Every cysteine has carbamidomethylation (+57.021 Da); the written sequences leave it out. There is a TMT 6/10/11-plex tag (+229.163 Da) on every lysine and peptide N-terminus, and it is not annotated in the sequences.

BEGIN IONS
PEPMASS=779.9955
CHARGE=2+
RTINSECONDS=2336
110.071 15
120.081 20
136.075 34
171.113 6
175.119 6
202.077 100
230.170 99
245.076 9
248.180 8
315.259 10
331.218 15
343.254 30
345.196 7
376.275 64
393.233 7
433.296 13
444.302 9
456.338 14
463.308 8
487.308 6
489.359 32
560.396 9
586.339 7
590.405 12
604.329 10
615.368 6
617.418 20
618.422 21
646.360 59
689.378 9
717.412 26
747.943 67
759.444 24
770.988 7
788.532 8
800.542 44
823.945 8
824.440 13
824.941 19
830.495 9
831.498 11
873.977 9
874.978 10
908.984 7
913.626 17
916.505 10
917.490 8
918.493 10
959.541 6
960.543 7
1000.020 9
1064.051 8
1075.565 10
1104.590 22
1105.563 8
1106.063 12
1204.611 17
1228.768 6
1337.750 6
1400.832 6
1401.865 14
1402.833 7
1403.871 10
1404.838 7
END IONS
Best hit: TISDIPLTLK, probability 99%
Modified residues: only the fixed ones
Molecular formula: C66[13C]8H129N13[15N]2O20
Precursor mass error: +1.1 ppm
Matched intensity: 35%
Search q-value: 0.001
Stretches of unproven order: S3-D4, P6-L7
Peak annotations:
* 376.275 = y1
* 489.359 = y2
* 590.405 = y3
* 800.542 = y5
* 913.626 = y6
* 1228.768 = y9
* 331.218 = b1
* 444.302 = b2
* 646.360 = b4
* 759.444 = b5
* 770.988 = precursor-H2O(2+)
* 230.170 = tag ion

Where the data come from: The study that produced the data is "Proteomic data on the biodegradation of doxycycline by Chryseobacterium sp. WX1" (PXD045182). This one is from Chryseobacterium sp. P567. A doxycycline-degrading bacterium, Chryseobacterium sp. WX1, was studied to understand the molecular basis of doxycycline degradation. Cells were grown in triplicate in degradation medium with or without doxycycline (50 mg/L) for 24 h, and proteomes were compared by TMT-labelled quantitative proteomics, with the pooled TMT sample fractionated into 14 runs. Conditions of this sample: strain: WX1; material: cells; time: 24 h; medium: doxycycline degradation medium. Peptides were generated by digestion with trypsin. Instrument and fragmentation method: Orbitrap Exploris 480, HCD.